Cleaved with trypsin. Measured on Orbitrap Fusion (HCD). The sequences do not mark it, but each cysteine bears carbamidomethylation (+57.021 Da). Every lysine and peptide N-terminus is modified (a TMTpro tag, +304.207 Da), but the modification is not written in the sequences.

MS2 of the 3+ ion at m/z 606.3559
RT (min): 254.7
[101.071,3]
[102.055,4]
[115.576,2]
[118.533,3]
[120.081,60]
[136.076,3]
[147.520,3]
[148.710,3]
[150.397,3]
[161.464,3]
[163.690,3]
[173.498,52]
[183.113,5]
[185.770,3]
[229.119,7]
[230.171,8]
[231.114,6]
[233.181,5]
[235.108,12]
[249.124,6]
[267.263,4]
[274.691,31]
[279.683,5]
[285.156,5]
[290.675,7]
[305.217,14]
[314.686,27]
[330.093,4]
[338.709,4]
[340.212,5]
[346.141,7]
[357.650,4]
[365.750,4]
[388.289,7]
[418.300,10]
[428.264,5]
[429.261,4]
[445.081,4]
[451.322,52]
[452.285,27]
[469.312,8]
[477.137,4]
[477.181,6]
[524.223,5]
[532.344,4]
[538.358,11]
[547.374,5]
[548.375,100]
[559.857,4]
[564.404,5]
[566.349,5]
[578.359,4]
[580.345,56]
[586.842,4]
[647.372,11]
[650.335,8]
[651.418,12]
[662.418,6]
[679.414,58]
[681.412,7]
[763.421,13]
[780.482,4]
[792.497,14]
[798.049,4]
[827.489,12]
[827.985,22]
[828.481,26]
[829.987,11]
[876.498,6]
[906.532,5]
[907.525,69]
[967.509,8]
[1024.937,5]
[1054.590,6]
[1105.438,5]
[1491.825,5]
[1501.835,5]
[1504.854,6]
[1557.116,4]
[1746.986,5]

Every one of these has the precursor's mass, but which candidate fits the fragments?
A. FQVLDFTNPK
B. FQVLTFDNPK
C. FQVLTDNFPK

FQVLDFTNPK (A).

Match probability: 99%
Identified fragments: 101.071 -> Q immonium | 120.081 -> F immonium | 229.119 -> internal-LD | 231.114 -> internal-FT-H2O | 249.124 -> internal-FT | 274.691 -> y2(2+) | 305.217 -> whole tag | 451.322 -> y1 | 452.285 -> b1 | 548.375 -> y2 | 580.345 -> b2 | 651.418 -> a3 | 662.418 -> y3 | 679.414 -> b3 | 792.497 -> b4 | 907.525 -> b5 | 1054.590 -> b6